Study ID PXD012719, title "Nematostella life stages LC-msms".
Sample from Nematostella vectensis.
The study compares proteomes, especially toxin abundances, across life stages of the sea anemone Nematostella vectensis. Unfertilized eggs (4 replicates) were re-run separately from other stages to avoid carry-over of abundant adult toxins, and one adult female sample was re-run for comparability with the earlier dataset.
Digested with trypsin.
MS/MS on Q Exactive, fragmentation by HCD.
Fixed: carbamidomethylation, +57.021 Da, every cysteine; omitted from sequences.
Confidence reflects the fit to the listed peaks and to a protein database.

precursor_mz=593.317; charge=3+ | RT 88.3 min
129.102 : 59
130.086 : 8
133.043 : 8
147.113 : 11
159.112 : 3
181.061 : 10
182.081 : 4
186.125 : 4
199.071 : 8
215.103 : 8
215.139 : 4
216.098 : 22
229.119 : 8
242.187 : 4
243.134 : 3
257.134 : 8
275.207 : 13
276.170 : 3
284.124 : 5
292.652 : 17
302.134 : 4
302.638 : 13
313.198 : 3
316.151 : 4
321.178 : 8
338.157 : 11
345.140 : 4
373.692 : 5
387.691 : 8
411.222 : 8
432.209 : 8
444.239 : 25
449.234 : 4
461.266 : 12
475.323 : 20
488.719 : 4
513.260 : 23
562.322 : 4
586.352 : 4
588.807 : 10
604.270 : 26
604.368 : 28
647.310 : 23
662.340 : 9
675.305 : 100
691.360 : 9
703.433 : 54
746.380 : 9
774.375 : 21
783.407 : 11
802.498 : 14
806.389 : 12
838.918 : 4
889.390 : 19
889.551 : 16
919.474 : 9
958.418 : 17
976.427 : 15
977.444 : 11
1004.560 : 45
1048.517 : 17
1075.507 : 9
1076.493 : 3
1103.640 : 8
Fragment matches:
- y1-18, 129.102
- y1-17, 130.086
- immonium C(cam), 133.043
- y1, 147.113
- int(VD), 215.103
- int(VE), 229.119
- int(LK), 242.187
- y2, 275.207
- int(VDS-18), 284.124
- int(VDS), 302.134
- b5^2, 302.638
- b3, 313.198
- int(VES), 316.151
- b6^2, 338.157
- b7^2, 387.691
- b4, 444.239
- y4, 475.323
- b9^2, 488.719
- y5-18, 586.352
- b5, 604.270
- y5, 604.368
- a6, 647.310
- b6, 675.305
- y6, 703.433
- a7, 746.380
- b7, 774.375
- y7, 802.498
- b9-18, 958.418
- b9, 976.427
- y9, 1004.560
- b10, 1075.507
- y10, 1103.640
Best match: RGVMCAVDSVVESLKK, 0.99
Mods: only the fixed ones | Molecular formula: C74H132N22O24S2 | Matched intensity: 67% | Bond coverage: 11 of 15 | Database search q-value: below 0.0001 | From protein: Heat shock protein 60 (NEMVEDRAFT_v1g178049, A7RHS7) | Residues: 152-167 | Species: Nematostella vectensis | Neutral mass: 1776.929 Da | Order not fixed by the main ion series: R1-V3, D8-S9, S13-L14
Another precursor seems to contribute: SQELFKELDEIQSSK (3+, m/z 594.30): b2 216.098, y3 321.178, b3 345.140, y4 449.234, y5 562.322, y6 691.360, y7 806.389, y8 919.474, y9 1048.517